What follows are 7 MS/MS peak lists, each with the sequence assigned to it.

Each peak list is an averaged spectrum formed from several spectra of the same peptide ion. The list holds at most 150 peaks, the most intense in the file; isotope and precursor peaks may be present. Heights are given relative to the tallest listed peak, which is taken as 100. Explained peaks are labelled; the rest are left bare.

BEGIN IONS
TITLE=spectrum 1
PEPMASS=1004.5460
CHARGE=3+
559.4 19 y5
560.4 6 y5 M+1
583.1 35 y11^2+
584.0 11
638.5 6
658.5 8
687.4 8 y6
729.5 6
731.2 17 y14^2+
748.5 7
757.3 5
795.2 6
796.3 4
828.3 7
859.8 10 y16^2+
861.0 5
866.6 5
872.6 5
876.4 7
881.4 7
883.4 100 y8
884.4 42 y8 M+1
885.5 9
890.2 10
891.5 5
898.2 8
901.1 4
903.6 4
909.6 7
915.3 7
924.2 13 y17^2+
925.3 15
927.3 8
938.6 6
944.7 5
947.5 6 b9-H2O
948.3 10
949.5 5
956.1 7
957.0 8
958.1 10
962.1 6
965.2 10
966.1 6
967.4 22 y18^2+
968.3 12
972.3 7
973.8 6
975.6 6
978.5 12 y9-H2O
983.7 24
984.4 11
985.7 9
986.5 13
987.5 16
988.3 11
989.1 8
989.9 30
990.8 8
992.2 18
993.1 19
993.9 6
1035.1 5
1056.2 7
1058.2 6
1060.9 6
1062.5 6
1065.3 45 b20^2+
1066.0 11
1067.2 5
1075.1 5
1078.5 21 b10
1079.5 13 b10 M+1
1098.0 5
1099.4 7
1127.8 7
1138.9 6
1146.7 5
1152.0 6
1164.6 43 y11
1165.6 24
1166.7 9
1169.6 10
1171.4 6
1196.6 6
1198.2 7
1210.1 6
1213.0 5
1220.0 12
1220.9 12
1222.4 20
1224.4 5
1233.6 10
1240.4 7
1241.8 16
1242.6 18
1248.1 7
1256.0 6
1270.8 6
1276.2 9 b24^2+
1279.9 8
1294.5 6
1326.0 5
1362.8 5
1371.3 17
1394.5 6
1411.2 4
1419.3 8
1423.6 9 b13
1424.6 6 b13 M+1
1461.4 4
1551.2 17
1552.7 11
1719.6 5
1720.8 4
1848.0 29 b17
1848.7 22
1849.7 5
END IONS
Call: IINLGPIMLISEEQPAQPALPVQPEGTR
Probability: 90%
Calculated monoisotopic mass: 3010.6161 Da
Bonds covered: 10 of 27
Protein match: Type 2 phosphatidylinositol 4,5-bisphosphate 4-phosphatase (Pip4p2, Q4V888)

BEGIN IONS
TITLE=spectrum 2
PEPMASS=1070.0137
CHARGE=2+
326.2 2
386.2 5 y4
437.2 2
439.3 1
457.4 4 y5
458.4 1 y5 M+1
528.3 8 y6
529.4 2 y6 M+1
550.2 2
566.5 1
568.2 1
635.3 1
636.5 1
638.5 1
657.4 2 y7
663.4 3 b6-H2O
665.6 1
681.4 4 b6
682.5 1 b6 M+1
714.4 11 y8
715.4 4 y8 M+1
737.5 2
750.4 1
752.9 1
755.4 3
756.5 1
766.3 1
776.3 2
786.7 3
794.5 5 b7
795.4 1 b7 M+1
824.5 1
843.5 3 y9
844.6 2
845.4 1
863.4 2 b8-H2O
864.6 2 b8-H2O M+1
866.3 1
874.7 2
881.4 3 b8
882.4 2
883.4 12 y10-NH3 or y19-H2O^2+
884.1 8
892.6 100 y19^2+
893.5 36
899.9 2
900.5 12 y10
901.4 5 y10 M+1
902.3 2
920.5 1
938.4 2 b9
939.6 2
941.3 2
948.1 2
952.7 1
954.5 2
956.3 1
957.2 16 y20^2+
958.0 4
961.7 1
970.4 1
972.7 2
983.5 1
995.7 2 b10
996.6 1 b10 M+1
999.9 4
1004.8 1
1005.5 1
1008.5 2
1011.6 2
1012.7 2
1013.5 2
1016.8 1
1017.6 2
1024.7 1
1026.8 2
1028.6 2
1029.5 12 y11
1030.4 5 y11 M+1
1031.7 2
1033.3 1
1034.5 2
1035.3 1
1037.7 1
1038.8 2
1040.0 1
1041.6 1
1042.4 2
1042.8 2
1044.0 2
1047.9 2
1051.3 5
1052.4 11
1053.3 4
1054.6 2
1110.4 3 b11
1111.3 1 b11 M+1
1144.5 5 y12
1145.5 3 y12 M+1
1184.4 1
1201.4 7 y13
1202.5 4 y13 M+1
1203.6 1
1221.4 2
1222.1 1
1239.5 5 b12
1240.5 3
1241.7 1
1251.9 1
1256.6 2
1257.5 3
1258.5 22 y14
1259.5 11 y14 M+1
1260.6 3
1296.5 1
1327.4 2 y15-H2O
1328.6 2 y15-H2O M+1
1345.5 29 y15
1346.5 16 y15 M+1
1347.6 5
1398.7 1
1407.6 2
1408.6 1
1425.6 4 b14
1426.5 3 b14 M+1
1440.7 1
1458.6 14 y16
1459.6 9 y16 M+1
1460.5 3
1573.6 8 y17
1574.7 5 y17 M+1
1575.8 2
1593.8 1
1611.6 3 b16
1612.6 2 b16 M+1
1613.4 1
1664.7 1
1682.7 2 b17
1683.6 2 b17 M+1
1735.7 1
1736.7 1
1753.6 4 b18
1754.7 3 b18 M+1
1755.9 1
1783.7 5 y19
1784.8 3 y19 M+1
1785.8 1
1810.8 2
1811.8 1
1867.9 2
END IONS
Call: LLEPLDLSGGDEGEGEAAGGPR
Probability: 99%
Calculated monoisotopic mass: 2138.0128 Da
Bonds covered: 16 of 21

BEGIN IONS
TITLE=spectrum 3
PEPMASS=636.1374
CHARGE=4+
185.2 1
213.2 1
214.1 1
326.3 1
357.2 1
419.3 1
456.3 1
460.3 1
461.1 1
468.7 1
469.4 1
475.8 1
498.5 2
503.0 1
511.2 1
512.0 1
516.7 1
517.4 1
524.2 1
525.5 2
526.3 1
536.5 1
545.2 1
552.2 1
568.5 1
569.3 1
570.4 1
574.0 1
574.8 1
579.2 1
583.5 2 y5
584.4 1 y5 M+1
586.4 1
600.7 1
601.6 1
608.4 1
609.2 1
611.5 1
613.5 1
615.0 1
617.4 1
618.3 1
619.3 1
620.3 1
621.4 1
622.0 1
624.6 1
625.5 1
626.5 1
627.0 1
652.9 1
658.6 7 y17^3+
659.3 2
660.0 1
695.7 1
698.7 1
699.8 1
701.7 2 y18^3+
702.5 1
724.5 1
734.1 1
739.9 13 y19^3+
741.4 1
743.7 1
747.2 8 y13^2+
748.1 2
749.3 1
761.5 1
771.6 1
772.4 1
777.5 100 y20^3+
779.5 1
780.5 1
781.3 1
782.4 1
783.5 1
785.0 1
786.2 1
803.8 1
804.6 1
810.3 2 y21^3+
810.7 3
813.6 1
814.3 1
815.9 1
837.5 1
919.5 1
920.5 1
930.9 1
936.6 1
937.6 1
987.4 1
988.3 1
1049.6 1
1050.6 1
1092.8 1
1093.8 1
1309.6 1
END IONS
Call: LVINEPNRLPLFDAIRPLIPLK
Probability: 90%
Calculated monoisotopic mass: 2540.5206 Da
Bonds covered: 7 of 21

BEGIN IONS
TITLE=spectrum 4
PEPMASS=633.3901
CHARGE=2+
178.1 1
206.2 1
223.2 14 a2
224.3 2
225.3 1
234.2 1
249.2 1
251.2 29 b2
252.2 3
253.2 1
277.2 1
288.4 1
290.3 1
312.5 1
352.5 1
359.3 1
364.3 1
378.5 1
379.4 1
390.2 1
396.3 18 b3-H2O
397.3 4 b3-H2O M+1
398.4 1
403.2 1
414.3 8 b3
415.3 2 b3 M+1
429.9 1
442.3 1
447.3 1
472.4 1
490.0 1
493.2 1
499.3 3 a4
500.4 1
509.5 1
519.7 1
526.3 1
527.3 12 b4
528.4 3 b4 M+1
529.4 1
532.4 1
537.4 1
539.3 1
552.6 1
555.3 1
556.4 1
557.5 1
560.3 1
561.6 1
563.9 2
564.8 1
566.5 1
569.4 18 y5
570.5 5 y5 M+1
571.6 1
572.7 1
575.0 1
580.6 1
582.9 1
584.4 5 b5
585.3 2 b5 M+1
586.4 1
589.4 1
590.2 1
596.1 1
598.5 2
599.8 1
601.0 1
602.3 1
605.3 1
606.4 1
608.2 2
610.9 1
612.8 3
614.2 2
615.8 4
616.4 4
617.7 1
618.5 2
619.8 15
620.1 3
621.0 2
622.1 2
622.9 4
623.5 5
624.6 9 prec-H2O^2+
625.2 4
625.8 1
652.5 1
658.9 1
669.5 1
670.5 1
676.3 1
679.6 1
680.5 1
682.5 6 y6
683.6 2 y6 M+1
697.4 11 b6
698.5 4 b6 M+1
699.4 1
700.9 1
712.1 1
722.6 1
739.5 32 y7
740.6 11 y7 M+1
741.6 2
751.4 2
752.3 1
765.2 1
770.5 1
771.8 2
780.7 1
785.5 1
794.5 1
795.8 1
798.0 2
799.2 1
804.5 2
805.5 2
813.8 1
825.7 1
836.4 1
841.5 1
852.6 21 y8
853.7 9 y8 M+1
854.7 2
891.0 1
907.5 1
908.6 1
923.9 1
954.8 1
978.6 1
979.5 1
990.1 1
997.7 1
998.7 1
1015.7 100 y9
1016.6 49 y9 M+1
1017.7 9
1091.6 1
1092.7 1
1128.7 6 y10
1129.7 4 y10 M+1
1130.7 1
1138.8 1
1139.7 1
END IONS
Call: HIYLGLPIALR
Probability: 99%
Calculated monoisotopic mass: 1264.7656 Da
Bonds covered: 6 of 10
Protein match: Solute carrier organic anion transporter family member 1A1 (Slco1a1, P46720)

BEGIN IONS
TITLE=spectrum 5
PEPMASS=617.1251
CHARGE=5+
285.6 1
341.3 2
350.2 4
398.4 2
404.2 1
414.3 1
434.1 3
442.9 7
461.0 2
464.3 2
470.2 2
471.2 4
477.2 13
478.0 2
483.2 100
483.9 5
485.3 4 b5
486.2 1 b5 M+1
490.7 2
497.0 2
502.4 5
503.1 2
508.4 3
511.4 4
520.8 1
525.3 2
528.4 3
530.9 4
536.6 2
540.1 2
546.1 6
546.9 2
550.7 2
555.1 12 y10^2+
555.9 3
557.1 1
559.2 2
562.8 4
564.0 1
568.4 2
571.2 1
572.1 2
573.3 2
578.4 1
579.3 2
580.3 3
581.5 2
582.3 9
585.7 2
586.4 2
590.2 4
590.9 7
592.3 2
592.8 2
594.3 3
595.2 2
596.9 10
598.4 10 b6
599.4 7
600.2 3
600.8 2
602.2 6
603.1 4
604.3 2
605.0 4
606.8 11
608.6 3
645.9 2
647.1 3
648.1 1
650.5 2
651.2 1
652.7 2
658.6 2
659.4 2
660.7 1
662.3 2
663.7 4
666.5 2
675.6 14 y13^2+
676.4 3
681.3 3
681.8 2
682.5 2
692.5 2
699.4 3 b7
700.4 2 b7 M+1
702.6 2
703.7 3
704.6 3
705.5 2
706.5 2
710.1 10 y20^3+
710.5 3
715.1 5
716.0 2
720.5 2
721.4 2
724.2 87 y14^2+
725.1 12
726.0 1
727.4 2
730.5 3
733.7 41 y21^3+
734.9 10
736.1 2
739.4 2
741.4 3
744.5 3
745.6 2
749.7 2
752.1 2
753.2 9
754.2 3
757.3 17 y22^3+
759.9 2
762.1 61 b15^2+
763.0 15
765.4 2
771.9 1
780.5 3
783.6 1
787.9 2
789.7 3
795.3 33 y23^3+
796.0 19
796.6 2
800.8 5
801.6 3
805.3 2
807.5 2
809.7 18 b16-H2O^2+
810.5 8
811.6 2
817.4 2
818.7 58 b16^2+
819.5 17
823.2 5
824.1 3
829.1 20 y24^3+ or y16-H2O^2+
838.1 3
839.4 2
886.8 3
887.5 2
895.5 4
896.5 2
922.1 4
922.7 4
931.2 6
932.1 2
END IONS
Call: KVADALTNAASHLDDLPGALSTLSDLHAHK
Probability: 99%
Calculated monoisotopic mass: 3080.5891 Da
Bonds covered: 10 of 29

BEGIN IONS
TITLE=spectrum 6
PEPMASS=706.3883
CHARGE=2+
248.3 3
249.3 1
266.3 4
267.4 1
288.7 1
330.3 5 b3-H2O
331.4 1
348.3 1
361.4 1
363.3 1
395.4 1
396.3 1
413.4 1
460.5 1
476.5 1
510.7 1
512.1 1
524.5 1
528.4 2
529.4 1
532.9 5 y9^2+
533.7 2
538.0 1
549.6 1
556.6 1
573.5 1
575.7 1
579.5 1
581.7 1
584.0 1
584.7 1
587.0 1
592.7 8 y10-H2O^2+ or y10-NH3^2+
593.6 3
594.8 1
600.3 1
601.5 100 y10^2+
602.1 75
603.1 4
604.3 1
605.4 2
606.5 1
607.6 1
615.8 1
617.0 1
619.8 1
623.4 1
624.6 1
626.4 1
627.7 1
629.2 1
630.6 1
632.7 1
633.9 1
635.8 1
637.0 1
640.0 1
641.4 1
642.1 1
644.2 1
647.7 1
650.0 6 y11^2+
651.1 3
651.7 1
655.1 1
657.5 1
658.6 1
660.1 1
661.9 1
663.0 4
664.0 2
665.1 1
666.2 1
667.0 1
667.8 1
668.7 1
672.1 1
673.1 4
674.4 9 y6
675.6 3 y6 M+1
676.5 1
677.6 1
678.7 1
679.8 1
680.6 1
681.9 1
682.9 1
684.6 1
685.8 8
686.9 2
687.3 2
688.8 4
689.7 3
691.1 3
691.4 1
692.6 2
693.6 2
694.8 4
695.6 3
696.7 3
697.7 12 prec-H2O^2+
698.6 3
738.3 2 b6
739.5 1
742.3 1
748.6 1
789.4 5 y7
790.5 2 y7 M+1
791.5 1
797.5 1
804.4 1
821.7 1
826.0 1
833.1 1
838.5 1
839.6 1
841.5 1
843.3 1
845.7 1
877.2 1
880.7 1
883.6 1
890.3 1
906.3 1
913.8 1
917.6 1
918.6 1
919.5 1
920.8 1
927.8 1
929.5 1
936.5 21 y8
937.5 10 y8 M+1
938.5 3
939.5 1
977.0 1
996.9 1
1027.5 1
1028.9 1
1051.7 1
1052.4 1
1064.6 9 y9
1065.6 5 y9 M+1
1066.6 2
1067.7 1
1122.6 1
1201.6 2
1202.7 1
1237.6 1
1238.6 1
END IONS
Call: LPHKFDTLVGER
Probability: 99%
Calculated monoisotopic mass: 1410.7619 Da
Bonds covered: 6 of 11
Protein match: ATP-dependent translocase ABCB1 (Abcb1, P43245)

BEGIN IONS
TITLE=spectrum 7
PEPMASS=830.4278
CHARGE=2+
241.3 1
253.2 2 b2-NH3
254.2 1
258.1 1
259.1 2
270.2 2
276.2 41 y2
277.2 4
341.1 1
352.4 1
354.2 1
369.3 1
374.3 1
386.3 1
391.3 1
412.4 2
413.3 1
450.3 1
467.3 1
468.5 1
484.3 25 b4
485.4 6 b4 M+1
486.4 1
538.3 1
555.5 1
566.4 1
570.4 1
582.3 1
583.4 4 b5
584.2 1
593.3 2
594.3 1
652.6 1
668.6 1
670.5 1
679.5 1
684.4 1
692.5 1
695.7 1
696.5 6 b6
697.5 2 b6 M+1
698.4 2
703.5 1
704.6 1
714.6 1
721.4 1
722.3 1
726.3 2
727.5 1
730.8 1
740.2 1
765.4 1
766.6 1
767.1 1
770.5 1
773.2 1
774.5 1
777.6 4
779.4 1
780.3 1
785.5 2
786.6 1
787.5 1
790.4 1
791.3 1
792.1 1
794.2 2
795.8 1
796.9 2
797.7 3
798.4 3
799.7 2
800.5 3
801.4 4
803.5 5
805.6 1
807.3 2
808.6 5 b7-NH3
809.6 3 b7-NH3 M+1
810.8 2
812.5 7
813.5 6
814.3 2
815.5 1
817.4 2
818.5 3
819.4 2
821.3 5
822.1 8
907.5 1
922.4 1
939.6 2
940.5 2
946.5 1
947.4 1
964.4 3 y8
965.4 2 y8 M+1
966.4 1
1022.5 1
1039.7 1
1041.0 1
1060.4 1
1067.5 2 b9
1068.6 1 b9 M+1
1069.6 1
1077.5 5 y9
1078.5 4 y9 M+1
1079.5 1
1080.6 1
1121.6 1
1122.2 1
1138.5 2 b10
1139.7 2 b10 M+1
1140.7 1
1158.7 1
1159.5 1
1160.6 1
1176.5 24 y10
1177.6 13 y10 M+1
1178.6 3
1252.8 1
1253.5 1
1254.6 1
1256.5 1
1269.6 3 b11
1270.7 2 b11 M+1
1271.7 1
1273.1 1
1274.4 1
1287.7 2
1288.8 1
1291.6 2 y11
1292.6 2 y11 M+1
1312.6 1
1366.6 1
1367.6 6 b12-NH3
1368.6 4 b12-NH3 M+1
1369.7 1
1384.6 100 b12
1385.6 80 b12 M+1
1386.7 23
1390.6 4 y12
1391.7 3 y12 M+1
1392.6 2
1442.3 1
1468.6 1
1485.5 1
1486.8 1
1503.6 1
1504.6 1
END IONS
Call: IRVDVLENQAMDTR
Probability: 99%
Calculated monoisotopic mass: 1658.8410 Da
Bonds covered: 9 of 13
Protein match: Glutathione S-transferase Mu 2 (Gstm2, P08010)

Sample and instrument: The sample comes from Rattus norvegicus. Fragmentation by CID. MS2 resolution: low (0.5 m/z tolerance).